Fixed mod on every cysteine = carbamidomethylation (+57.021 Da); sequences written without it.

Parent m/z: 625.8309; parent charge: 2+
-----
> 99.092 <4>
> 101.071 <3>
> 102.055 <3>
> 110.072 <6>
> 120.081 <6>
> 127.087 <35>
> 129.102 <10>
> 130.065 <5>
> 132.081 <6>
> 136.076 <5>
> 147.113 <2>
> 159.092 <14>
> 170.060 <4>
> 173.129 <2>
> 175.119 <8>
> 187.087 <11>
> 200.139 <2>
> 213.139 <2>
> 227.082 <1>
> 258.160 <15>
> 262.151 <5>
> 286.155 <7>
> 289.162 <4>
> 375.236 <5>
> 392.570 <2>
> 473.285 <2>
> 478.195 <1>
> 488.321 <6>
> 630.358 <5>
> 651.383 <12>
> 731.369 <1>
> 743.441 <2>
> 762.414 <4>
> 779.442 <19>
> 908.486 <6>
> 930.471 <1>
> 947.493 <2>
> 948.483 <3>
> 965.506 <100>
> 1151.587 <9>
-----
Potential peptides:
1) VWGEQYLLSR | confident, 99%
Precursor error: +1.4 ppm | Matched intensity: 67% | Observed mass: 1249.647 Da
Fragment assignments: 101.071 [Imm-Q] | 102.055 [Imm-E] | 136.076 [Imm-Y] | 159.092 [Imm-W] | 175.119 [y1+] | 258.160 [a2+] | 262.151 [y2+] | 286.155 [b2+] | 375.236 [y3+] | 478.195 [int(GEQY)] | 488.321 [y4+] | 651.383 [y5+] | 762.414 [y6-NH3+] | 779.442 [y6+] | 908.486 [y7+] | 947.493 [y8-H2O+] | 948.483 [y8-NH3+] | 965.506 [y8+] | 1151.587 [y9+]

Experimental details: Sampled organism(s): Schistosoma mansoni. Sample conditions: material: esophageal fragment; time: adult, 45 days after mouse infection. The proteins were cleaved with trypsin.